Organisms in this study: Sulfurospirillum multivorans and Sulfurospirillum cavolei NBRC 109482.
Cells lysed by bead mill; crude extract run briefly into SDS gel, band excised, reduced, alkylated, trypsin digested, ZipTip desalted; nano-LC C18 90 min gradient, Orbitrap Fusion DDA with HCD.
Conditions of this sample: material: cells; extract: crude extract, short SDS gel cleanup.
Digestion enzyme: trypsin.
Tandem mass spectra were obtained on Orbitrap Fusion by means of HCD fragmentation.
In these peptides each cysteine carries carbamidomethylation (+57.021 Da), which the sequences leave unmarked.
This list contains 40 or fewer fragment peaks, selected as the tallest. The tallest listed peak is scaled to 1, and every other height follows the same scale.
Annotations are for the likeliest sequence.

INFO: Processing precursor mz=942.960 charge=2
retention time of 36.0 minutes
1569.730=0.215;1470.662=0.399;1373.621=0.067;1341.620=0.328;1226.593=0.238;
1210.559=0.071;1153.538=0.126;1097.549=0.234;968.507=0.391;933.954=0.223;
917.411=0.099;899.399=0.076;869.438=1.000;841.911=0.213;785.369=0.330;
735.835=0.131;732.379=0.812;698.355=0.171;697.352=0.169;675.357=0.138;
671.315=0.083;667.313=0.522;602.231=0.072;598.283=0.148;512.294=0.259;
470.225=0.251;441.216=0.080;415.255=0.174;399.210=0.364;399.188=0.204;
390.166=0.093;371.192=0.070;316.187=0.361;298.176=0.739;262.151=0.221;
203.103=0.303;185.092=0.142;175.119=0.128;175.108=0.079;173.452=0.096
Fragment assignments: y1 +R at 175.119 | y2 +S at 262.151 | y3 +H at 399.210 | y4 +I at 512.294 | y5 +Y at 675.357 | y6 +G at 732.379 | y7 +H at 869.438 | y8 +V at 968.507 | y9 +E at 1097.549 | y10 +E at 1226.593 | y11 +D at 1341.620 | y11++ at 671.315 | y12 +E at 1470.662 | y12++ at 735.835 | y13 +V at 1569.730 | y13++ at 785.369 | y14++ +I at 841.911 | b2 +TT at 203.103 | b3 +I at 316.187 | b4 +V at 415.255 | b8 at 917.411 | b10 +VH at 1153.538 | b11 +G at 1210.559 | b12 +Y at 1373.621 | b2-H2O at 185.092 | b3-H2O at 298.176 | b8-H2O at 899.399 | a2 at 175.108 | precursor-H2O++ at 933.954
Putative peptide: TTIVEDEEVHGYIHSR (confident)
Modifications: none | Calculated monoisotopic mass: 1883.9014 Da | Bonds covered: 14 of 15 | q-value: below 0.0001 | Organism: Sulfurospirillum multivorans | Order taken from the database: none